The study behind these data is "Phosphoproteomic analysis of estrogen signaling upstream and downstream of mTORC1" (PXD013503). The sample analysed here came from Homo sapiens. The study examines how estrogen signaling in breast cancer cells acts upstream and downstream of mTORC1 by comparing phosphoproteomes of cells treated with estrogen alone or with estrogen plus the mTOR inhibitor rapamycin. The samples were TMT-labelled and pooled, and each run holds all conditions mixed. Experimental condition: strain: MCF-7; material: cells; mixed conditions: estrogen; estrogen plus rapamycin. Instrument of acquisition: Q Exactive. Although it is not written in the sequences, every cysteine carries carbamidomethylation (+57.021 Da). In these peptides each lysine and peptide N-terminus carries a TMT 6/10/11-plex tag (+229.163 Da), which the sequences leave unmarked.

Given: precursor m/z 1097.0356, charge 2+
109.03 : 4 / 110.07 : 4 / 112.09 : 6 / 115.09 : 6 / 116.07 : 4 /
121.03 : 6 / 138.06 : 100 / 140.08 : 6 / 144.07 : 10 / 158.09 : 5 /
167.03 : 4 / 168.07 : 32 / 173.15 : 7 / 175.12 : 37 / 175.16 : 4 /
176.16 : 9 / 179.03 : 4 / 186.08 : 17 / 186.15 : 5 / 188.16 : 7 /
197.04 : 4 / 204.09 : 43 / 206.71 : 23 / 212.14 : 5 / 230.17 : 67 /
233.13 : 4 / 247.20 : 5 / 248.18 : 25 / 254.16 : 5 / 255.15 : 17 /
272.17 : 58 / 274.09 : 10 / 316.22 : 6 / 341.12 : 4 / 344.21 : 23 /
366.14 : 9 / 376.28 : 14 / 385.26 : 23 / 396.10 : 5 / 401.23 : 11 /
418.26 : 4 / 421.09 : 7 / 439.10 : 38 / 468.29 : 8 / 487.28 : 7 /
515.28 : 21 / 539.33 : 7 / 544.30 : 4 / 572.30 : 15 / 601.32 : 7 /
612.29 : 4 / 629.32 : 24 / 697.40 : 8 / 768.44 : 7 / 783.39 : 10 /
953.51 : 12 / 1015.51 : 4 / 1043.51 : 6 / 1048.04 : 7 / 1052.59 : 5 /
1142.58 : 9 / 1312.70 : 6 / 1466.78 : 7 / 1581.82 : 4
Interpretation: NGNGGPGPYVGQAGTAT[Phospho]LPR (confidence 95%)
Error: -0.5 ppm
Intensity explained: 51%
Bond coverage: 11 of 19
Protein's organism: Homo sapiens
Residues whose order the peaks leave open: P6-G7, P8-Y9, G11-T17
Fragment ions: [(112.09, "R-NH3 immonium"), (158.09, "y(1)-NH3"), (175.12, "y(1)"), (230.17, "intact tag"), (254.16, "y(2)-H2O"), (255.15, "y(2)-NH3"), (272.17, "y(2)"), (316.22, "a(1)"), (344.21, "b(1)"), (366.14, "internal-AT[Phospho]L"), (385.26, "y(3)"), (401.23, "b(2)"), (468.29, "y(4)-H3PO4"), (487.28, "a(3)"), (515.28, "b(3)"), (539.33, "y(5)-H3PO4"), (544.30, "a(4)"), (572.30, "b(4)"), (601.32, "a(5)"), (612.29, "b(5)-NH3"), (629.32, "b(5)"), (697.40, "y(7)-H3PO4"), (768.44, "y(8)-H3PO4"), (783.39, "b(7)"), (953.51, "y(10)-H3PO4"), (1015.51, "a(9)"), (1043.51, "b(9)"), (1048.04, "precursor-H3PO4 2+"), (1052.59, "y(11)-H3PO4"), (1142.58, "b(10)"), (1312.70, "y(13)-H3PO4"), (1466.78, "y(15)-H3PO4")]